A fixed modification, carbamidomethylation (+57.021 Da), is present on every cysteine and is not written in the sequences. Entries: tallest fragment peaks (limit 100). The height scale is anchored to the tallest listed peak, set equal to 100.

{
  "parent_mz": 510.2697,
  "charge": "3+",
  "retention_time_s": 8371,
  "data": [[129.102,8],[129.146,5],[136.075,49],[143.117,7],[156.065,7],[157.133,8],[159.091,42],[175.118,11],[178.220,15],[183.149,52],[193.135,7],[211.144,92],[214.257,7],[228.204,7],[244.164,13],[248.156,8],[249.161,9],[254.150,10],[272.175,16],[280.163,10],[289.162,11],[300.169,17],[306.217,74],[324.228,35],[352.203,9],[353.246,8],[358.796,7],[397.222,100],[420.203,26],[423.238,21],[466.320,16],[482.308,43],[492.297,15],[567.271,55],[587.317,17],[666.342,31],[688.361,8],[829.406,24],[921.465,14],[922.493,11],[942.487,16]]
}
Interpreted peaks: 567.271 is y4, 136.075 is imm Y, 666.342 is y5, 420.203 is y3, 829.406 is y6, 587.317 is b5, 942.487 is y7, 289.162 is y2, 175.118 is y1, 249.161 is a2
Best match: IYNPVIYVFMNR 0.99
Molecular formula: C73H109N17O17S
Monoisotopic mass: 1527.7908 Da
Precursor mass error: -2.3 ppm
Intensity explained: 26%
Peptide ends: one end was not made by the enzyme
Stretches of unproven order: I1-V5

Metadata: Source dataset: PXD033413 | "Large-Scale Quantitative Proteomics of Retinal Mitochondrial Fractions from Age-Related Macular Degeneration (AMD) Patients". The sample was taken from Homo sapiens. Protein cleavage by trypsin. Recorded on Orbitrap Fusion Lumos.